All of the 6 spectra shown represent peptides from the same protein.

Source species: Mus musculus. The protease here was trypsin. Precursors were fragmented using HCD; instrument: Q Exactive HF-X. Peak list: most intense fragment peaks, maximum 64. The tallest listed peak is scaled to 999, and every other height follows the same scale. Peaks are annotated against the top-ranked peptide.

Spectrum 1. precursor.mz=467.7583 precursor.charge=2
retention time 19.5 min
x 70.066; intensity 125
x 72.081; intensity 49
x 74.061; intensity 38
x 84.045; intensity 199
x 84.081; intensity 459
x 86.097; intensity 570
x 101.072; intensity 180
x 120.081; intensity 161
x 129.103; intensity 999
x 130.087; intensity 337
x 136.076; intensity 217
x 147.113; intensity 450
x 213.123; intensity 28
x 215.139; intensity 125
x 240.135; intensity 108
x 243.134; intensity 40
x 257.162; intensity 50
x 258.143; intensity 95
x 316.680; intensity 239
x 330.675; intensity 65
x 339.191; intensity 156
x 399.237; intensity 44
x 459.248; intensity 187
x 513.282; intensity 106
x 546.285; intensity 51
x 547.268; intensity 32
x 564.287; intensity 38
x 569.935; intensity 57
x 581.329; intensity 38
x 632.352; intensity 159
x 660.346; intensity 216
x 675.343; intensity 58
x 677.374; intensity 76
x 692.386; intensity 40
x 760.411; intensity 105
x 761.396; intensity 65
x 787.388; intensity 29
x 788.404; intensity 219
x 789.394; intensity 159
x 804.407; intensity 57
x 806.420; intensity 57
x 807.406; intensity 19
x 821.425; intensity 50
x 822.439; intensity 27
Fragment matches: y1 at 147.113 | y5 at 692.386 | y6 at 821.425 | b2 at 243.134 | b3 at 399.237 | b4 at 513.282 | b5 at 660.346 | b5^2 at 330.675 | b6 at 788.404 | y1-18 at 129.103 | y1-17 at 130.087 | y2-18 at 257.162 | y2-17 at 258.143 | y6-17 at 804.407 | a2 at 215.139 | a5 at 632.352 | a6 at 760.411 | precursor-17^2 at 459.248 | immonium E-18 at 84.045 | immonium K-17 at 84.081 | immonium L/I at 86.097 | immonium Q at 101.072 | immonium F at 120.081
Likeliest peptide: LERNFQK (prob. 99%)

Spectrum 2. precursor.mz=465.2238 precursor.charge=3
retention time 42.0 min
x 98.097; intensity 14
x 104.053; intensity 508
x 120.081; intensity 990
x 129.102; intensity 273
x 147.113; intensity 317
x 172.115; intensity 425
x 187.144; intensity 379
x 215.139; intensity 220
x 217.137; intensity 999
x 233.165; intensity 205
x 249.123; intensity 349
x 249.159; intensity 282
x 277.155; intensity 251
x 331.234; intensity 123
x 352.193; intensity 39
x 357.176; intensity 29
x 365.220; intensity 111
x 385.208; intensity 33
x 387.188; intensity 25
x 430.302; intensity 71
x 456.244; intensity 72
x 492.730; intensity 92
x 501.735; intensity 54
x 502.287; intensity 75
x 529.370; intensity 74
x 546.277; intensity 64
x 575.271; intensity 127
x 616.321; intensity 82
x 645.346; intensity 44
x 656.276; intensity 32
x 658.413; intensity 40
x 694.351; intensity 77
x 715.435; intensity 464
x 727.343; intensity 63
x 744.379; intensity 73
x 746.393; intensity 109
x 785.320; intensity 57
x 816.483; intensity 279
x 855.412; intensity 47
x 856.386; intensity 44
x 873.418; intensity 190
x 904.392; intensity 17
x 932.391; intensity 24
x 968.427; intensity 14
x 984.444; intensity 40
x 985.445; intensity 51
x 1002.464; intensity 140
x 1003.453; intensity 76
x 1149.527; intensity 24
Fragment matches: y1 at 147.113 | y3 at 365.220 | y5 at 616.321 | y6 at 744.379 | y7 at 873.418 | y8 at 1002.464 | y8^2 at 501.735 | y9 at 1149.527 | y9^2 at 575.271 | y1-18 at 129.102 | y7-18 at 855.412 | y7-17 at 856.386 | y8-18 at 984.444 | y8-17 at 985.445 | y8-18^2 at 492.730 | a2 at 217.137 | immonium M at 104.053 | immonium F at 120.081
Likeliest peptide: MLFEEQNHFAK (prob. 99%)
Further peaks fit a co-eluting peptide: LTGEVVALK, 2+, precursor 465.29. Ions: b2 at 215.139 | y3 at 331.234 | y4 at 430.302 | y5 at 529.370 | y6 at 658.413 | y7 at 715.435 | y8 at 816.483

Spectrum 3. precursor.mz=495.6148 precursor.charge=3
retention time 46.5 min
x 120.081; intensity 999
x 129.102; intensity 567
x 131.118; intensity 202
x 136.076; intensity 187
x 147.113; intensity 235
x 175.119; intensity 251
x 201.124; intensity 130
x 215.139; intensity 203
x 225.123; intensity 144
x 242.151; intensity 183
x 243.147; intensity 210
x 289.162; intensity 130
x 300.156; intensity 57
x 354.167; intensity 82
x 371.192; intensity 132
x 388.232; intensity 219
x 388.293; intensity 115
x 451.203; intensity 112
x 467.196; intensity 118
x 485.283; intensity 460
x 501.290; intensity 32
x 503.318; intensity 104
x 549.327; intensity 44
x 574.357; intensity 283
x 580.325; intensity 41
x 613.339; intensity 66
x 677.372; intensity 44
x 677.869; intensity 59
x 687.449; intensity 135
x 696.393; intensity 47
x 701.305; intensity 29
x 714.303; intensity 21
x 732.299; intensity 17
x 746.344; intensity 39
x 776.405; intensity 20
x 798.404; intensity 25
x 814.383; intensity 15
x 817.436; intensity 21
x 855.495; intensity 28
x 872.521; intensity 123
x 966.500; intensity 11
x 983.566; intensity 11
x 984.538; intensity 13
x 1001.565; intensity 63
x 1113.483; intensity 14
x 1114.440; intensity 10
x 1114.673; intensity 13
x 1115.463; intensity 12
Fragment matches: y1 at 147.113 | y3 at 388.293 | y4 at 503.318 | y5 at 574.357 | y8 at 872.521 | y9 at 1001.565 | y9^2 at 501.290 | b2 at 242.151 | b3 at 371.192 | b7 at 798.404 | y1-18 at 129.102 | y8-17 at 855.495 | y9-17 at 984.538 | y11-18^2 at 613.339 | y12-18^2 at 677.372 | y12-17^2 at 677.869 | b2-17 at 225.123 | b3-17 at 354.167 | int. LEG at 300.156
Likeliest peptide: LQELEGQIADLKK (prob. 99%)

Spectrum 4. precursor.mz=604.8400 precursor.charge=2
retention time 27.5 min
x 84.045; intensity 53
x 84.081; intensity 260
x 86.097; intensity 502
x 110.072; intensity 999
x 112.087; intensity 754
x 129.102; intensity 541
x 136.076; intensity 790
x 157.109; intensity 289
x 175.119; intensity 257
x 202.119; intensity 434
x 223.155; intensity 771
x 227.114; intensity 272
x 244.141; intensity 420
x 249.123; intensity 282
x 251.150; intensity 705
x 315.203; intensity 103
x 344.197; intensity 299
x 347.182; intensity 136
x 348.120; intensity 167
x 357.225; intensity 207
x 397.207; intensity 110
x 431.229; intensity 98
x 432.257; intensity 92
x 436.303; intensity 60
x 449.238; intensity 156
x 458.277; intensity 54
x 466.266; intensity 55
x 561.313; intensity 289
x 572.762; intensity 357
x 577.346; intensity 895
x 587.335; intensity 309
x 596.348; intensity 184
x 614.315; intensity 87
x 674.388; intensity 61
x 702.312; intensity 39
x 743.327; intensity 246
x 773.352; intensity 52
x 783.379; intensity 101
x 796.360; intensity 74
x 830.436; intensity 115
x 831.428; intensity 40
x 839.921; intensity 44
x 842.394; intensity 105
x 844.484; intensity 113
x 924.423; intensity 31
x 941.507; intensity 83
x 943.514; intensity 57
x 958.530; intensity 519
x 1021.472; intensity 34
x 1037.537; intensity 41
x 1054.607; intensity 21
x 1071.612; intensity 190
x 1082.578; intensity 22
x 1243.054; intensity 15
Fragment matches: y3 at 432.257 | y5 at 674.388 | y7 at 844.484 | y8 at 958.530 | y9 at 1071.612 | b2 at 251.150 | y1-18 at 129.102 | y8-17 at 941.507 | b3-18 at 347.182 | a2 at 223.155 | immonium E-18 at 84.045 | immonium K-17 at 84.081 | immonium L/I at 86.097 | immonium H at 110.072 | immonium R-17 at 112.087
Likeliest peptide: HLNGLLEERK (prob. 99%)

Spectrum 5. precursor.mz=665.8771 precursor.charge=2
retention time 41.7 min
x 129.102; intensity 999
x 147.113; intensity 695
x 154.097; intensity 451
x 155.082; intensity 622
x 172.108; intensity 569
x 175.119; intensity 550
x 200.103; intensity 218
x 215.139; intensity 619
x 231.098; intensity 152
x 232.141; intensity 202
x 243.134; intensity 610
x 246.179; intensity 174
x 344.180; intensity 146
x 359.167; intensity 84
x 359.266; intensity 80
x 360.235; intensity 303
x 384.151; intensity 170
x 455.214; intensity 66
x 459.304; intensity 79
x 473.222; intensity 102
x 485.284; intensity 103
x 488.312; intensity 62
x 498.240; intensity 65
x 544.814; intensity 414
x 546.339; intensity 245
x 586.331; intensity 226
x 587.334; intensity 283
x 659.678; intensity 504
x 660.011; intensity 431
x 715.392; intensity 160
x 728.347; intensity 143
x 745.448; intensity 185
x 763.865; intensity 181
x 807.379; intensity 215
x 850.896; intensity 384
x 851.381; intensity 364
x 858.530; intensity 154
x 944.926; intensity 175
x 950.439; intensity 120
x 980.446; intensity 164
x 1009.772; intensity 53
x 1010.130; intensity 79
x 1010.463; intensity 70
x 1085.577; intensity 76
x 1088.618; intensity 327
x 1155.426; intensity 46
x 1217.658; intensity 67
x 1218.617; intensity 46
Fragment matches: y1 at 147.113 | y2 at 246.179 | y3 at 359.266 | y4 at 488.312 | y6 at 745.448 | y7 at 858.530 | y9 at 1088.618 | y9^2 at 544.814 | y10 at 1217.658 | b2 at 243.134 | b3 at 344.180 | b4 at 473.222 | b9 at 1085.577 | y1-18 at 129.102 | y8-18^2 at 485.284 | b4-18 at 455.214 | a2 at 215.139
Likeliest peptide: IETELKEELVK (prob. 99%)

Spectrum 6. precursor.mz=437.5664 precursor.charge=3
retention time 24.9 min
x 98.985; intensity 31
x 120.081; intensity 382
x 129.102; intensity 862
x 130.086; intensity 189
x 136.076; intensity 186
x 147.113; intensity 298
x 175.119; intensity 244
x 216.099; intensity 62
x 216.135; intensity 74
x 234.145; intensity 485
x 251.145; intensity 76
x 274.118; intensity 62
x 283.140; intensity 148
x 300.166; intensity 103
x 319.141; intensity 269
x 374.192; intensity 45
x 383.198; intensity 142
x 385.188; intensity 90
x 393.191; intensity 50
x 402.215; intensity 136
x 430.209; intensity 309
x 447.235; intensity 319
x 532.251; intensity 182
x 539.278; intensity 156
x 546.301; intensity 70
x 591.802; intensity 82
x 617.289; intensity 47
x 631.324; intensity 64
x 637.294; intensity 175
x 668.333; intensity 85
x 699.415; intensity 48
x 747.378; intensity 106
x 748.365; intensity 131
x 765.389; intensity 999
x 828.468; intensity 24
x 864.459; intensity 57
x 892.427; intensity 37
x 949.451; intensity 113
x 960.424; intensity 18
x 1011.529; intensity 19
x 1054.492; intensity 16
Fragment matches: y1 at 147.113 | y2 at 234.145 | y5 at 668.333 | y6 at 765.389 | y6^2 at 383.198 | y7 at 864.459 | y8 at 1011.529 | y10^2 at 591.802 | b3 at 300.166 | b4 at 447.235 | b5 at 546.301 | b9^2 at 539.278 | y1-18 at 129.102 | y1-17 at 130.086 | y2-18 at 216.135 | y6-18 at 747.378 | y6-17 at 748.365 | y6-18^2 at 374.192 | b3-17 at 283.140 | b4-17 at 430.209 | int. GNF at 319.141 | int. PYRD at 532.251 | immonium F at 120.081 | immonium Y at 136.076
Likeliest peptide: KGNFVPYRDSK (prob. 99%)

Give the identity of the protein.
Chromosome-associated kinesin KIF4 (Kif4, P33174).

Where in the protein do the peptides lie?
KGNFVPYRDSK (283-293), LQELEGQIADLKK (603-615), LERNFQK (690-696), HLNGLLEERK (764-773), MLFEEQNHFAK (902-912), IETELKEELVK (913-923).

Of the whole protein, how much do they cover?
Together they cover 63 out of 1231 residues (5%).